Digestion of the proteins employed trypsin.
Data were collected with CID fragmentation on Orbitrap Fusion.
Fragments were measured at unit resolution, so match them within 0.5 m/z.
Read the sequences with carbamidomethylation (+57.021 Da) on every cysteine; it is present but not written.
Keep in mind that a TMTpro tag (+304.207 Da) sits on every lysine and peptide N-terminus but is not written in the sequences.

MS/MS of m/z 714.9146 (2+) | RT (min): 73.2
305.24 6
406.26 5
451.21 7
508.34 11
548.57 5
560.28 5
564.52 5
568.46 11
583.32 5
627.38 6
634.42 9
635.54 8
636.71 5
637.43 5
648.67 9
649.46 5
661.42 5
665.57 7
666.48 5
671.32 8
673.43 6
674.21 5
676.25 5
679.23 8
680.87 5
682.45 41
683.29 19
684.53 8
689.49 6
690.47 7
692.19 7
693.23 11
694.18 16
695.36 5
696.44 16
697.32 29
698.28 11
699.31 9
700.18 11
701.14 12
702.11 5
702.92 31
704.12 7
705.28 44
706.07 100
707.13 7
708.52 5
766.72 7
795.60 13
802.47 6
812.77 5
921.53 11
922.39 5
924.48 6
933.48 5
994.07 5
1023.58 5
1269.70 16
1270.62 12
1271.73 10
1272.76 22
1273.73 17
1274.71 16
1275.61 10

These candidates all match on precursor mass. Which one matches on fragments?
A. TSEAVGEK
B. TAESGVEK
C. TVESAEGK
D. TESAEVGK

Option C. Count the b and y ions that match: 5 for A, 5 for B, 10 for C and 6 for D.

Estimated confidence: confident
Peak labels:
406.26 → b1
451.21 → y1
508.34 → y2
634.42 → b3
637.43 → y3
690.47 → y4-H2O
706.07 → precursor-H2O++
708.52 → y4
795.60 → y5
921.53 → b6
922.39 → b6 iso1
924.48 → y6
1023.58 → y7